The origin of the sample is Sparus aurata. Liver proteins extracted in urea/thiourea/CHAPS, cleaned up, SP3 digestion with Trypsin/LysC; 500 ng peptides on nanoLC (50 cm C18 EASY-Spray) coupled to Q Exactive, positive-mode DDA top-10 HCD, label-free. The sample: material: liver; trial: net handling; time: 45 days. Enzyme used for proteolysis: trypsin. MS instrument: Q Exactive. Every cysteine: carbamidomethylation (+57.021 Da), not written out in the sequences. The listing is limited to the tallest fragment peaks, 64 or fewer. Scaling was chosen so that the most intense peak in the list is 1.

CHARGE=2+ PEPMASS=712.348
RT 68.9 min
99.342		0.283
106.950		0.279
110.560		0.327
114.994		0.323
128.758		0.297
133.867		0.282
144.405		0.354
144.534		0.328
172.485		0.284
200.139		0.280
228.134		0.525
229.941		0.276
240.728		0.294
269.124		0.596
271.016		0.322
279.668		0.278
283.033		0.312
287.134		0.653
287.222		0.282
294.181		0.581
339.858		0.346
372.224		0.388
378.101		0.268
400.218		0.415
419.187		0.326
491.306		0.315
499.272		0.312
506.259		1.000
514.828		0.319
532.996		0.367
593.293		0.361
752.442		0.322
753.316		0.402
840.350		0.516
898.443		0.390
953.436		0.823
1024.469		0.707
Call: ATNLALSCSPDFK - 99%
Cleavages seen: 8 of 12; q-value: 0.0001; Protein: Soluble calcium-activated nucleotidase 1 (CANT1, A0A671YTD1); Order not fixed by the main ion series: A1-N3, P10-D11, F12-K13
Explained peaks:
y4 506.259
y8 953.436
y9 1024.469
b3 287.134
b3-18 269.124
y2 294.181
int(NL) 228.134
y7 840.350
b4 400.218
y6 753.316
a4 372.224
y5 593.293
int(NL-28) 200.139